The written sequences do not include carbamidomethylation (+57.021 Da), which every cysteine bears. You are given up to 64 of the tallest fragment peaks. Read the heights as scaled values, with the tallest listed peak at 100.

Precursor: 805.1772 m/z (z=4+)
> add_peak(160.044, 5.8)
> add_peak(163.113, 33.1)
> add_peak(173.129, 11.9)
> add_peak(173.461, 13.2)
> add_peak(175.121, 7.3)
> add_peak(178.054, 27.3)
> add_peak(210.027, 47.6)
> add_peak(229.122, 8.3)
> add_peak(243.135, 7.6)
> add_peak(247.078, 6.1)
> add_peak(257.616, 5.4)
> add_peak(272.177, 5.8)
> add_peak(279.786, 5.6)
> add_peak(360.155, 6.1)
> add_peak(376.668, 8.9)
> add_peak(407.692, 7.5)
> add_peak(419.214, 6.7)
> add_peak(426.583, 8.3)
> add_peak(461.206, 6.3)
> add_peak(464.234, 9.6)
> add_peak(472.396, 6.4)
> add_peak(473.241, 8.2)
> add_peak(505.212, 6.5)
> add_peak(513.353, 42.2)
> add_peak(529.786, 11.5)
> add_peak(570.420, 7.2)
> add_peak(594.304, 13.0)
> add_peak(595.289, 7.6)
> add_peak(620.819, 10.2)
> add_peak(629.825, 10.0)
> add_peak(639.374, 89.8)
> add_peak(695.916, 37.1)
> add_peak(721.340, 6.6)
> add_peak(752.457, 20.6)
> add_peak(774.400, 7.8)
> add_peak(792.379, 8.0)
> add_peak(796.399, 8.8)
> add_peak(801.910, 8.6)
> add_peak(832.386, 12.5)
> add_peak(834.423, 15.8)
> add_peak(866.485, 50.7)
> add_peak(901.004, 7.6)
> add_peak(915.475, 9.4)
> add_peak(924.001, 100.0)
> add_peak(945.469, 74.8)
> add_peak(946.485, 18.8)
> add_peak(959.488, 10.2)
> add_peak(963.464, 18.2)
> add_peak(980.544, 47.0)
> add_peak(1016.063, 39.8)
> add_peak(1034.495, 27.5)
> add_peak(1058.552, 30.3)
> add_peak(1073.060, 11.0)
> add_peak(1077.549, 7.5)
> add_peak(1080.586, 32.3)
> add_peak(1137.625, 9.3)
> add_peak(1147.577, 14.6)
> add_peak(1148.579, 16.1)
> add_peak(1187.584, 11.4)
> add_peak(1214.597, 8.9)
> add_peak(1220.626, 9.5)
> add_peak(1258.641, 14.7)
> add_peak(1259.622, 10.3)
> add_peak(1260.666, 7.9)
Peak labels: none made
ID: unassigned
Observed mass: 3216.680 Da

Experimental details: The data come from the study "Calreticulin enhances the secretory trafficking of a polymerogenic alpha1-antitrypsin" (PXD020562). Taxonomy: Homo sapiens. Sample conditions: strain: Huh7.5; material: hepatoma cells; treatment: transfected with eYFP-ATZ; extract: GFP-Trap pull-down of eYFP-ATZ. The proteins had been digested by trypsin. Spectra were acquired by HCD fragmentation.